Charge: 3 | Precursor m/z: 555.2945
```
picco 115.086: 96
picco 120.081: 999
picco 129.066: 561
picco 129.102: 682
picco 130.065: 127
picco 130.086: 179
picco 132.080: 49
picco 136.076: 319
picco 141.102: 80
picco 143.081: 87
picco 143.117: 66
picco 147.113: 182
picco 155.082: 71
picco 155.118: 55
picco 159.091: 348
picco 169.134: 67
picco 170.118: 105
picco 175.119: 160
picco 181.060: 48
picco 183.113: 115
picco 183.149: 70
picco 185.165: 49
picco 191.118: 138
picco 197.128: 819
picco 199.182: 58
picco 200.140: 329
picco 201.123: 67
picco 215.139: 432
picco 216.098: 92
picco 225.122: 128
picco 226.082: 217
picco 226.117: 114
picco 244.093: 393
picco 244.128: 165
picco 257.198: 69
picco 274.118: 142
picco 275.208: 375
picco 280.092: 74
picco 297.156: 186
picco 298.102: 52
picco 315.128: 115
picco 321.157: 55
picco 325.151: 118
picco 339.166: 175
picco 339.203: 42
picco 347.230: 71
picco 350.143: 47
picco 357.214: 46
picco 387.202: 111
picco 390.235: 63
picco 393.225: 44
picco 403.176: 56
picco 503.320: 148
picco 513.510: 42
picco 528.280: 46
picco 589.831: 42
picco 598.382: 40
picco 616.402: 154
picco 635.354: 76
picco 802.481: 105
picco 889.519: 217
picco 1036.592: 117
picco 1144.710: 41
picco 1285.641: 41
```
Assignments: {"Imm-F": 120.081, "y1-H2O": 129.102, "y1-NH3": 130.086, "y1": 147.113, "Imm-W": 159.091, "a2": 215.139, "b2-H2O": 225.122, "y2-H2O": 257.198, "y2": 275.208, "int. NEA": 315.128, "b3-H2O": 339.166, "int. LDK": 357.214, "int. SWL": 387.202, "y3": 390.235, "y4": 503.320, "int. WLLD": 528.280, "y10 2+": 589.831, "y5": 616.402, "y6": 802.481, "y7": 889.519, "y8": 1036.592}
Matches:
1. EINEAAFSWLLDKK: very strong, 98%
Molecular formula: C77H118N18O23
Calculated mass: 1662.8617 Da
Precursor mass error: -0.0 ppm
Intensity explained: 46%
Cleavages seen: 9 of 13
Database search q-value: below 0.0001
Organism: Priestia megaterium
Precursor neutral mass: 1662.862 Da
Residues the ladder does not order: E1-E4

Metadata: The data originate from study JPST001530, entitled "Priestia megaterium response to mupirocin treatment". Derived from Priestia megaterium NBRC 15308 = ATCC 14581. The sample: strain: NBRC 15308 (ATCC 14581). The protease used was trypsin. Instrument | Q Exactive.